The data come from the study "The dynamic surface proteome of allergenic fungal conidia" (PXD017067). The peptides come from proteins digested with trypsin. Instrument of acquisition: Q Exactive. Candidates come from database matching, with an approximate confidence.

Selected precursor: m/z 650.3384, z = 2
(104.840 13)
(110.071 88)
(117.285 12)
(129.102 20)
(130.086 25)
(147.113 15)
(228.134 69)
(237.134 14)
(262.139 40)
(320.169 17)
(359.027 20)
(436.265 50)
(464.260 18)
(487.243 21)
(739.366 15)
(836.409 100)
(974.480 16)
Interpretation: AGVVHPTFASADK (prob. 0.99)
Modified residues: none
Molecular formula: C58H90N16O18
Calculated mass: 1298.6619 Da
Precursor error: +0.3 ppm
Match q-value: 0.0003
Measured neutral mass: 1298.662 Da
Specificity: one end was not made by the enzyme
Fragment ions:
y1 +K	147.113
y2 +D	262.139
y7	739.366
y8 +P	836.409
y9^2 +H	487.243
b3 +AGV	228.134
b5 +VH	464.260
y1-H2O	129.102
y1-NH3	130.086
a5	436.265
int(VH)	237.134
Imm-H	110.071